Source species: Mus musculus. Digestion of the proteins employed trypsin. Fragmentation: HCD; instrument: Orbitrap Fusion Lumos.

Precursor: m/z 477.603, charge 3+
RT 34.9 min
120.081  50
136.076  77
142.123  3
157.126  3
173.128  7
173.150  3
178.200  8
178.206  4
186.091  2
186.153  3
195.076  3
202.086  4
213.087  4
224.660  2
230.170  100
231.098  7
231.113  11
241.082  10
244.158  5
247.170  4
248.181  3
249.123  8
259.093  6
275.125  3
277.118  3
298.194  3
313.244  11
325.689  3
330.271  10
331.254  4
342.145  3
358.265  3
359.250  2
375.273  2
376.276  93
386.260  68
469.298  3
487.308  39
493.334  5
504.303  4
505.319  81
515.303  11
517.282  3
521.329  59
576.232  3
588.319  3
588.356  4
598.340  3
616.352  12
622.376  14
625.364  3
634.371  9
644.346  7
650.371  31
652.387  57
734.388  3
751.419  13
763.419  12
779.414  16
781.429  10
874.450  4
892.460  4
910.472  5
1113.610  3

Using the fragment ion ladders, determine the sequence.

Precursor at m/z 477.603 and 3+, hence neutral mass 1429.787 Da.

y series (read from the C-terminus; start 19.018, water plus a proton):
y1 376.276: +357.258 = K(+229.16)
y2 505.319: +129.043 = E
y3 652.387: +147.068 = F
y4 781.429: +129.042 = E
y5 910.472: +129.043 = E
Intact peptide (MH+) less the final y ion: 520.32 = a gap (could be K(+229.16) + Y, in either order)

The b ions, taken from the N-terminus, build up from a proton (1.007):
b2 521.329: +520.322 = a gap (could be K(+229.16) + Y, in either order)
b3 650.371: +129.042 = E
b4 779.414: +129.043 = E
MH+ minus water minus the last b ion: 633.37 = a gap (residues unknown)

So far the sequence reads <520.322>EEFEK[+229.1629], with masses in place of the unread parts.

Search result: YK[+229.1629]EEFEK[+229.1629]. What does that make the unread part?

YK[+229.1629] weighs 520.321, for the gap of 520.322.
Total: 1429.786 Da calculated, 1429.787 Da from the precursor.

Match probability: 99%
Explained peaks:
120.08  imm F
136.08  imm Y
230.17  cleaved tag
231.10  internal EE-CO
241.08  internal EE-H2O
244.16  y(2)-H2O²⁺
249.12  internal EF-CO
259.09  internal EE
277.12  internal EF
325.69  b(3)²⁺
358.27  y(1)-H2O
359.25  y(1)-NH3
376.28  y(1)
487.31  y(2)-H2O
493.33  a(2)
504.30  b(2)-NH3
505.32  y(2)
521.33  b(2)
598.34  internal K[+229.1629]EE-H2O
616.35  internal K[+229.1629]EE
622.38  a(3)
625.36  y(6)-H2O²⁺
634.37  y(6)²⁺
650.37  b(3)
652.39  y(3)
751.42  a(4)
763.42  y(4)-H2O
779.41  b(4)
781.43  y(4)
892.46  y(5)-H2O
910.47  y(5)